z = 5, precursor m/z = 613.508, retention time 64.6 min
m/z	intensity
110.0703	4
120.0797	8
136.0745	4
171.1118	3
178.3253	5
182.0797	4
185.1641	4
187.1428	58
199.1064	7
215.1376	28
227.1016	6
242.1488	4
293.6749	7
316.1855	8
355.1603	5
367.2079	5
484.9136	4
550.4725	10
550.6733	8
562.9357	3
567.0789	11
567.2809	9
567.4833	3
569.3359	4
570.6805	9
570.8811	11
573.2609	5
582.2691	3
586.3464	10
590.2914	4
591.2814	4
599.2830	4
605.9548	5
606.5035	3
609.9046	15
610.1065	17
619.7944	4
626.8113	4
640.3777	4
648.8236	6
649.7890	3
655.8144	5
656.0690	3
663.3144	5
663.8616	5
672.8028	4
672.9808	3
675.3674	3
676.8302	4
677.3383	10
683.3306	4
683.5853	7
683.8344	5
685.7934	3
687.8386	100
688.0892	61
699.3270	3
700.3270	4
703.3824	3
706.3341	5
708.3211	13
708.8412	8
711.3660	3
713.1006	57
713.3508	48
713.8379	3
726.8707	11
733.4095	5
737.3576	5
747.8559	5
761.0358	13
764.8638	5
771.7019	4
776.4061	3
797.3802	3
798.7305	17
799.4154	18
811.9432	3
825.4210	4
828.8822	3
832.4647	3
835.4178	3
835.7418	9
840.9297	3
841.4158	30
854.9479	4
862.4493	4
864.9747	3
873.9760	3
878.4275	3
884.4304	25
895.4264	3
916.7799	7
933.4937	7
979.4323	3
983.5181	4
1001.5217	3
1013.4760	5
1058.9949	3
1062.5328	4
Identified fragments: 586.35 (y4) | 293.67 (y4++) | 733.41 (y5 +F) | 367.21 (y5++) | 862.45 (y6 +E) | 933.49 (y7 +A) | 1062.53 (y8 +E) | 648.82 (y10++ +PH) | 677.34 (y11++ +G) | 726.87 (y12++ +V) | 484.91 (y12+++) | 776.41 (y13++ +V) | 840.93 (y14++ +E) | 737.36 (y18+++) | 761.04 (y19+++ +A) | 798.73 (y20+++ +L) | 841.42 (y21+++ +Q) | 916.78 (y23+++ +PE) | 550.47 (y23^5) | 570.68 (y24^5 +T) | 215.14 (b2 +TL) | 316.19 (b3 +T) | 983.52 (b9) | 884.43 (b16++) | 683.33 (b12-H2O++) | 683.83 (b12-NH3++) | 747.86 (b13-H2O++) | 797.38 (b14-H2O++) | 187.14 (a2) | 609.90 (prec-H2O^5) | 610.11 (prec-NH3^5) | 355.16 (internal-PEQ) | 110.07 (Imm-H) | 120.08 (Imm-F) | 550.67 (y23^5 M+1) | 570.88 (y24^5 M+1)
First choice: TLTPEQLAERDEEVVGPHEAEFPWRK (prob. 99%)
Mods: none; Calculated monoisotopic mass: 3062.5098 Da; Matched intensity: 41%; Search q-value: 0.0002; Measured neutral mass: 3062.504 Da; Residues whose order the peaks leave open: T1-L2, P4-E5, R10-E12, P17-H18, P23-K26

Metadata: Organisms in this study: Yarrowia lipolytica and Rhodotorula toruloides. The sample: strain: IFO0880; material: cells; method: label-free data-dependent acquisition, Orbitrap Fusion Lumos. The proteins underwent trypsin digestion. The experiment used HCD for fragmentation.